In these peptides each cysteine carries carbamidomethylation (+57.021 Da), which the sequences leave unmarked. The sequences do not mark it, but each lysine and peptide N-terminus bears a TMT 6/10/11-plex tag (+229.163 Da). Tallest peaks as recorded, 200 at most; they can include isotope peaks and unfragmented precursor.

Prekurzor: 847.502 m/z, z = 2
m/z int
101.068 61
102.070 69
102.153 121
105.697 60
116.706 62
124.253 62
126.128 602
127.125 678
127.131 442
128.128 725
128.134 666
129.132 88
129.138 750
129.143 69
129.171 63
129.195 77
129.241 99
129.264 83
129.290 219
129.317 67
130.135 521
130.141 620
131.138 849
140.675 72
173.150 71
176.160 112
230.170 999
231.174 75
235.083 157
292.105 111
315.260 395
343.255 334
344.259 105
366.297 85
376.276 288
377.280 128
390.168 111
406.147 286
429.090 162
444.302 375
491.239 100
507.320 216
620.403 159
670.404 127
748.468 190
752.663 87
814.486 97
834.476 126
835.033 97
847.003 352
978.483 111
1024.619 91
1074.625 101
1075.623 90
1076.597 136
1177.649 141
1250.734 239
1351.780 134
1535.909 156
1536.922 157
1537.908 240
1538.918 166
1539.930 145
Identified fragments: 126.128: reporter; 127.125: reporter; 127.131: reporter; 128.128: reporter; 128.134: reporter; 129.132: reporter; 129.138: reporter; 129.143: reporter; 130.135: reporter; 130.141: reporter; 131.138: reporter; 230.170: tag ion; 231.174: tag ion isotope; 315.260: a1; 343.255: b1; 344.259: b1 isotope; 376.276: y1; 377.280: y1 isotope; 390.168: int. PEY; 444.302: b2; 507.320: y2; 620.403: y3; 670.404: b4; 748.468: y4; 1024.619: y6; 1074.625: b7; 1075.623: b7 isotope; 1351.780: y9
Matches:
* LTPEYLQLMK | 99%
Chemical formula: C73[13C]8H134N14[15N]2O20S
Theoretical neutral mass: 1692.9890 Da
Matched intensity: 69%
Bonds covered: 7 of 9
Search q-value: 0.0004
Taxon: Rattus norvegicus

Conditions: The sample analysed here came from Rattus norvegicus. The digestion used trypsin. Measured on LTQ Orbitrap Elite.